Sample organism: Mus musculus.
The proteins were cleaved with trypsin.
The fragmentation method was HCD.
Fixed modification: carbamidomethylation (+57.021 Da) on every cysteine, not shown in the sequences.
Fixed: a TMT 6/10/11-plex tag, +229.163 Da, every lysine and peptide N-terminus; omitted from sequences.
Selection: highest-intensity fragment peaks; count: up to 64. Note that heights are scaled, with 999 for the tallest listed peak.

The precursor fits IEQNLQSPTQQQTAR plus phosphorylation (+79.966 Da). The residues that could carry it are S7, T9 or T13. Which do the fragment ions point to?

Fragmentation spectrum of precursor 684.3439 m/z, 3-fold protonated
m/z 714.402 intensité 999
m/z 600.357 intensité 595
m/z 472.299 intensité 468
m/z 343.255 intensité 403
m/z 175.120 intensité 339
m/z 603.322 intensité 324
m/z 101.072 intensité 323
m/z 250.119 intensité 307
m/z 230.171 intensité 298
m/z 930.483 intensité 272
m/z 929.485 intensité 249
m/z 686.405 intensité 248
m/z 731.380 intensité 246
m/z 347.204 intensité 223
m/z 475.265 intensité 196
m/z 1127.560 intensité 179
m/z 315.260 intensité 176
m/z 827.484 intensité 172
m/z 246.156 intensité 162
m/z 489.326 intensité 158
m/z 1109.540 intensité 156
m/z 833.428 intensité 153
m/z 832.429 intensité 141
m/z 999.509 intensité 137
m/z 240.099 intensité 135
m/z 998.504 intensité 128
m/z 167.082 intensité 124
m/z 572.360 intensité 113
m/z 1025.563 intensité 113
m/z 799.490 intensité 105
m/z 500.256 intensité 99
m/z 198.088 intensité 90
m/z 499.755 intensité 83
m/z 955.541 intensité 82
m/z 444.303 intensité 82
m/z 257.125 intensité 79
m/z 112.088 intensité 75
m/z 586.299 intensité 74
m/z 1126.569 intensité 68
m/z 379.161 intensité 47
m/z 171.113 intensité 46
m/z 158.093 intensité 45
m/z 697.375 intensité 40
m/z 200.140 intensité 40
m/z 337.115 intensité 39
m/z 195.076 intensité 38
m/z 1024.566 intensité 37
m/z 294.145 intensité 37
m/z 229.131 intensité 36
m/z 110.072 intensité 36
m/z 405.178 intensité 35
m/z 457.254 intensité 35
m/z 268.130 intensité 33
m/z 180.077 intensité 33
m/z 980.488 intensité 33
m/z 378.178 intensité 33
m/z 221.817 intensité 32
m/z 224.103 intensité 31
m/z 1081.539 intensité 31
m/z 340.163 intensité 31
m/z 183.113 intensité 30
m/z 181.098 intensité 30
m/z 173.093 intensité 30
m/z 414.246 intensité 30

Answer: S7 (IEQNLQS[Phospho]PTQQQTAR). There is a fit between y7 at 832.429 and y8 at 929.485 and S7, and none between y7 at 832.429 and y8 at 929.485 and T9. On the basis of y5 at 603.322, y6 at 731.380 and y8 at 929.485, the site that fits is S7, not T13.

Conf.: 0.99
Assignments: 714.40 [b4] | 600.36 [b3] | 472.30 [b2] | 343.26 [b1] | 175.12 [y1] | 603.32 [y5] | 101.07 [imm(Q)] | 230.17 [cleaved tag] | 930.48 [y8 isotope] | 929.49 [y8] | 686.41 [a4] | 731.38 [y6] | 347.20 [y3] | 475.27 [y4] | 315.26 [a1] | 827.48 [b5] | 246.16 [y2] | 832.43 [y7] | 999.51 [y9-H3PO4 isotope] | 998.50 [y9-H3PO4] | 572.36 [a3] | 799.49 [a5] | 500.26 [y9-H3PO4++ isotope] | 499.76 [y9-H3PO4++] | 955.54 [b6] | 444.30 [a2] | 257.13 [internal-QQ] | 112.09 [imm(R-NH3)] | 586.30 [y5-NH3] | 1126.57 [y10-H3PO4] | 158.09 [y1-NH3] | 697.38 [b4-NH3] | 1024.57 [b7-H3PO4] | 229.13 [y2-NH3] | 457.25 [y4-H2O] | 173.09 [internal-TA]